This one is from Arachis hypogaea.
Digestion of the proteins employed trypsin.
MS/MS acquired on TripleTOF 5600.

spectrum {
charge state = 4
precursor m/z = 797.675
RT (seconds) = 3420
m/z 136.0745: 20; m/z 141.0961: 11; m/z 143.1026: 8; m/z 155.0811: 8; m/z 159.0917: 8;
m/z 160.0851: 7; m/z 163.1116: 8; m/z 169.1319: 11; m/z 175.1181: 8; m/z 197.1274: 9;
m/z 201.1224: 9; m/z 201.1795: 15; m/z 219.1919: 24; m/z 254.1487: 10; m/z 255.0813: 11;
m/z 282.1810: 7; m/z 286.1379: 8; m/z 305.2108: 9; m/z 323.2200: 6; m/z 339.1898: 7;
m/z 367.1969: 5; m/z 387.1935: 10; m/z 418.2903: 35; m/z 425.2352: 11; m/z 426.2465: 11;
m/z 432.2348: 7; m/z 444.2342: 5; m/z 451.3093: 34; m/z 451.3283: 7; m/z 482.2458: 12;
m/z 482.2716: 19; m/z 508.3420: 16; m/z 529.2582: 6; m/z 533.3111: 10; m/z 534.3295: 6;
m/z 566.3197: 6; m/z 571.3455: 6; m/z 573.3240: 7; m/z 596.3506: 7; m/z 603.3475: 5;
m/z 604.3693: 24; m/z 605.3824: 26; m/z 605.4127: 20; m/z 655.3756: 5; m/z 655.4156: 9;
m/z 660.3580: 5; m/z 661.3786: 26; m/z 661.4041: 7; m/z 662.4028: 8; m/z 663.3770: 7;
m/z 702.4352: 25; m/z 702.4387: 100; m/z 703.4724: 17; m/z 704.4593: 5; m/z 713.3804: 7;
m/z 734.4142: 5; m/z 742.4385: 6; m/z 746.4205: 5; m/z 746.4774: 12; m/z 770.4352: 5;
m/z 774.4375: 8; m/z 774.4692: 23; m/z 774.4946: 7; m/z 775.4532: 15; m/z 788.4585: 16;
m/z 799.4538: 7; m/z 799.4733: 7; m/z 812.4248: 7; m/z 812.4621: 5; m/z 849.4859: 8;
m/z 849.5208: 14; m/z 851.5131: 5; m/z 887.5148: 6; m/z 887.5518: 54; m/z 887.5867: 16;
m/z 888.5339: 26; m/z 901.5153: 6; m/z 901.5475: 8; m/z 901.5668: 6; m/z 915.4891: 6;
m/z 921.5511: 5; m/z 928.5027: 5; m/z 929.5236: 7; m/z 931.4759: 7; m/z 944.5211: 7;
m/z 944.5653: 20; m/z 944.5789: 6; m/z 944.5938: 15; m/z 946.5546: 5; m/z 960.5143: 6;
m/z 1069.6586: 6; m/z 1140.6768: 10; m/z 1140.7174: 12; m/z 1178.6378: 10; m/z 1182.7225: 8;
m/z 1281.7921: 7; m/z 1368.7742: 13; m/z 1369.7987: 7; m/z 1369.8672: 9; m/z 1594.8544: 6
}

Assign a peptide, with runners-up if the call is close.
* [+304.2054]-LWPSLPAIVEYTGTYTYEGSGFK[+304.2054] (confidence 98%)

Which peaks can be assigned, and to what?
b(1): 418.2903
y(1): 451.3093
b(2): 604.3693
imm. Y: 136.0745
b(4): 788.4585
intact tag: 305.2108
y(3): 655.4156
b(5): 901.5475
b(8): 1182.7225
imm. W: 159.0917
b(9): 1281.7921
y(5): 799.4538
y(4): 742.4385
y(6): 928.5027
b(4)-H2O: 770.4352
Probable co-eluting peptide: [+304.2054]-IDQIIGPVLDVAFPPGK[+304.2054], 3+, precursor 796.47. Ions: y(2) 508.3420, b(3) 661.3786, y(4) 702.4387, b(4) 774.4692, b(5) 887.5518, b(6) 944.5653